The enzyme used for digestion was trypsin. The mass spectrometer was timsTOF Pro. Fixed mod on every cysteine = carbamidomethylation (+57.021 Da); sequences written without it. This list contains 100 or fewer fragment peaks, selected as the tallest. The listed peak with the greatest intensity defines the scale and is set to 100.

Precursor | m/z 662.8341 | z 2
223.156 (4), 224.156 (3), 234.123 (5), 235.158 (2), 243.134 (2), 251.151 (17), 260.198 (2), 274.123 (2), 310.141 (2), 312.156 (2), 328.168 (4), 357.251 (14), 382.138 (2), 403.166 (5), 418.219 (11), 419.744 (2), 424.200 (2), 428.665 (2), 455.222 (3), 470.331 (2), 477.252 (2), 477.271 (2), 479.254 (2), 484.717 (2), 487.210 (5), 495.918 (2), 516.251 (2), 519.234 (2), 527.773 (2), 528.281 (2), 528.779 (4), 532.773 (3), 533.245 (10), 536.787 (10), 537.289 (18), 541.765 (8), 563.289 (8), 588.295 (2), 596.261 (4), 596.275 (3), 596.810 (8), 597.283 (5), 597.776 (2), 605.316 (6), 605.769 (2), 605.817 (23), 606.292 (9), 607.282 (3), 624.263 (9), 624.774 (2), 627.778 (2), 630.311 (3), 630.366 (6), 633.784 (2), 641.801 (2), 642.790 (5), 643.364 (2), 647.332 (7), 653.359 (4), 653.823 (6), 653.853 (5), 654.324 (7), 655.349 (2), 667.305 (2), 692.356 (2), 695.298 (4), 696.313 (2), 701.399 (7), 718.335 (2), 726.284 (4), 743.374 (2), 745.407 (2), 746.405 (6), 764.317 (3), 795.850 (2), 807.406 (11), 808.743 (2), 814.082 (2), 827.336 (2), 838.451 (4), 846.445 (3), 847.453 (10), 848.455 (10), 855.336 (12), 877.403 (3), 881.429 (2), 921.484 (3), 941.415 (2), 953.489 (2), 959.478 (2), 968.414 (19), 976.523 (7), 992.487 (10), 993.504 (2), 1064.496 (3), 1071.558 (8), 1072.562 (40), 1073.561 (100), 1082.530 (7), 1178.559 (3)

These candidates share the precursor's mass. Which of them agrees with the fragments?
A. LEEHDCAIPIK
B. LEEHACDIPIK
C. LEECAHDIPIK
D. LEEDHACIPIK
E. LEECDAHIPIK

Final answer: D, LEEDHACIPIK.

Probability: 99%
Annotation: [(243.134, "b2"), (260.198, "y2"), (357.251, "y3"), (382.138, "internal EDH"), (470.331, "y4"), (477.252, "y8++"), (484.717, "b8++"), (487.210, "b4"), (532.773, "y9-H2O++"), (533.245, "b9++"), (541.765, "y9++"), (597.283, "y10-H2O++"), (597.776, "y10-NH3++"), (606.292, "y10++"), (624.263, "b5"), (630.366, "y5"), (653.823, "prec-H2O++"), (654.324, "prec-NH3++"), (667.305, "a6"), (695.298, "b6"), (701.399, "y6"), (827.336, "a7"), (838.451, "y7"), (855.336, "b7"), (953.489, "y8"), (968.414, "b8"), (1082.530, "y9"), (1178.559, "b10")]